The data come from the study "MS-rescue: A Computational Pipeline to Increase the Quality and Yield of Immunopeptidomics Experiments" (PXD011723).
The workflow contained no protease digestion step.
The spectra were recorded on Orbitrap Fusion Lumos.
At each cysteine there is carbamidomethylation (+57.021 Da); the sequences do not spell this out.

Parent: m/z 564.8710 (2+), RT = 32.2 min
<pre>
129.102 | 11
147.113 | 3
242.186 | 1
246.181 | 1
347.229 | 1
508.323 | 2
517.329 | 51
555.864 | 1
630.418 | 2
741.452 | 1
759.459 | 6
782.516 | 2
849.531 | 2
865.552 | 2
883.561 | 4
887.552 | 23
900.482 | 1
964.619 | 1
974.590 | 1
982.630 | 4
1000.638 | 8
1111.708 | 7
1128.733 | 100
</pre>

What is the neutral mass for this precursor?
In daltons, 1127.727, from (m/z − 1.00728) × 2.

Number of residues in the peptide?
10 residues.

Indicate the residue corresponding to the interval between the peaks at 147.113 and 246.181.
It works out to 99.068, which fits valine (V) (residue mass 99.068).

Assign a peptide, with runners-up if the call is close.
KIKEIAVTVK - firm

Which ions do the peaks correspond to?
y1-H2O at 129.102, y1 at 147.113, b2 at 242.186, y2 at 246.181, y3 at 347.229, y5 at 517.329, parent-H2O(2+) at 555.864, y6 at 630.418, y7-H2O at 741.452, y7 at 759.459, b7 at 782.516, b8-H2O at 865.552, b8 at 883.561, y8 at 887.552, b9-H2O at 964.619, b9 at 982.630, y9 at 1000.638, parent at 1128.733